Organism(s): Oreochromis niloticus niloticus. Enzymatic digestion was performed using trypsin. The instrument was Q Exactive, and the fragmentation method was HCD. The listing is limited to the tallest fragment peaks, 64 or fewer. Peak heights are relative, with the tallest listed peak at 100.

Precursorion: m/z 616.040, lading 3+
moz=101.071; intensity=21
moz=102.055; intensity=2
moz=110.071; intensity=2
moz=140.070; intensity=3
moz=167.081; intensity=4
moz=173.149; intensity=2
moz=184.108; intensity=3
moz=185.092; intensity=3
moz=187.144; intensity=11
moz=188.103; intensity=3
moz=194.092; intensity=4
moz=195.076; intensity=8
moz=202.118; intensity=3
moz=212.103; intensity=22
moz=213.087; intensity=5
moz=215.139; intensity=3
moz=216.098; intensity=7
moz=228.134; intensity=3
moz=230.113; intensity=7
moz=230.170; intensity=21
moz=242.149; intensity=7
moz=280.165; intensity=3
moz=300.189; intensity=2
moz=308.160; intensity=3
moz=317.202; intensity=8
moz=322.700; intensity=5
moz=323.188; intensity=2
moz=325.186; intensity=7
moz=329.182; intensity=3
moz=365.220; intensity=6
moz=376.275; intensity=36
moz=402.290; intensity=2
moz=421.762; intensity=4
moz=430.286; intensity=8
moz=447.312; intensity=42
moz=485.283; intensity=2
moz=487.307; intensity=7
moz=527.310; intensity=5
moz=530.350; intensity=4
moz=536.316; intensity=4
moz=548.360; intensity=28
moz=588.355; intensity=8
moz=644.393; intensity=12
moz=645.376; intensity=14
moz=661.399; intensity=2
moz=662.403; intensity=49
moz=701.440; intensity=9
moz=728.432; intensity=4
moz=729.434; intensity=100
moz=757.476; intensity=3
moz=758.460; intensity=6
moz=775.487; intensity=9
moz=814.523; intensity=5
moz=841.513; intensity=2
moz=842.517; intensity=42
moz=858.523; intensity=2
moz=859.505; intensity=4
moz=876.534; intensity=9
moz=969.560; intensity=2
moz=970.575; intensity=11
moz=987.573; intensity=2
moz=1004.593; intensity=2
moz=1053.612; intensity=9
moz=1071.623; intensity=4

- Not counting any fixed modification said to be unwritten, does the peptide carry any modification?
  Affirmative: a TMT 6/10/11-plex tag on the N-terminus and a TMT 6/10/11-plex tag on K13.

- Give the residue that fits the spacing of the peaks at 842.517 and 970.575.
  The match is glutamine (Q): gap 128.058, residue mass 128.059.

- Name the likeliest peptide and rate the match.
  [TMT6plex]-SIGELIQTLNTAK[TMT6plex]
Posterior probability: 99%

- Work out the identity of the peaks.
  y1 = 376.275 | y2 = 447.312 | y3 = 548.360 | y4 = 662.403 | y5 = 775.487 | y6 = 876.534 | y7 = 1004.593 | b1 = 317.202 | b2 = 430.286 | b3 = 487.307 | b5 = 729.434 | b6 = 842.517 | b7 = 970.575 | b8 = 1071.623 | y3-18 = 530.350 | y4-18 = 644.393 | y4-17 = 645.376 | y4-18(2+) = 322.700 | y4-17(2+) = 323.188 | y5-18 = 757.476 | y5-17 = 758.460 | y6-18 = 858.523 | y6-17 = 859.505 | y7-17 = 987.573 | b8-18 = 1053.612 | a2 = 402.290 | a5 = 701.440 | a6 = 814.523 | internal-TL-28 = 187.144 | internal-NT-28 = 188.103 | internal-QT-28 = 202.118 | internal-QT-18 = 212.103 | internal-TL = 215.139 | internal-NT = 216.098 | internal-LN = 228.134 | internal-QT = 230.113 | internal-IQ = 242.149 | internal-TLN = 329.182 | Imm-Q = 101.071 | Imm-E = 102.055 | whole tag = 230.170

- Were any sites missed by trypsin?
  None were missed.

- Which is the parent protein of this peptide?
  Triosephosphate isomerase (TPI1, A0A669F7U7), residues 19 to 31.